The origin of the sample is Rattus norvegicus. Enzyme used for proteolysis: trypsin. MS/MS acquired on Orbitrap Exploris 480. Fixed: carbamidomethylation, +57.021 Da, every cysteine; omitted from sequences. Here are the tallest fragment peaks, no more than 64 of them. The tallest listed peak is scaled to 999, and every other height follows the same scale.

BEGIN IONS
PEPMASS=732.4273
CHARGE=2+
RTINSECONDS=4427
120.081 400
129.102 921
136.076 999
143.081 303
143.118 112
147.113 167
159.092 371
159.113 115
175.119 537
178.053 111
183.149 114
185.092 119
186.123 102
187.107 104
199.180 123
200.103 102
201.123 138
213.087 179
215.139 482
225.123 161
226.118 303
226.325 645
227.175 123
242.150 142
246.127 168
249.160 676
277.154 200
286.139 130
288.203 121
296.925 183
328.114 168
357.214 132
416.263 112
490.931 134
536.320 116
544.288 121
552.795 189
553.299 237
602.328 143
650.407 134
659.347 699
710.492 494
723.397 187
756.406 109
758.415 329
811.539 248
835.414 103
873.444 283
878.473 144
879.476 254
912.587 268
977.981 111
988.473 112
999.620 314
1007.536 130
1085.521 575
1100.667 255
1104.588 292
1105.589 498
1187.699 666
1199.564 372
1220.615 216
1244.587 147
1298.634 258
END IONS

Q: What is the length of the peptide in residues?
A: The peptide is 13 residues long.

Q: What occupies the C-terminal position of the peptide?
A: Arginine, R.

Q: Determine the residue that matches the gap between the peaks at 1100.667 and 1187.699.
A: The gap is 87.032, which matches serine (S), residue mass 87.032.

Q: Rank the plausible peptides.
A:
#1 LYSTSTTPLVLLR (firm, 99%)

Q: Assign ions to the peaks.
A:
| m/z | ion |
|---|---|
| 175.119 | y1 |
| 288.203 | y2 |
| 710.492 | y6 |
| 811.539 | y7 |
| 912.587 | y8 |
| 999.620 | y9 |
| 1100.667 | y10 |
| 1187.699 | y11 |
| 277.154 | b2 |
| 249.160 | a2 |
| 136.076 | Imm-Y |

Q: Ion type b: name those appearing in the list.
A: b2.

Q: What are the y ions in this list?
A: y1, y2, y6, y7, y8, y9, y10 and y11.

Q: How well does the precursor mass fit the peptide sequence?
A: By calculation the m/z is 732.4270, which means an error of +0.4 ppm.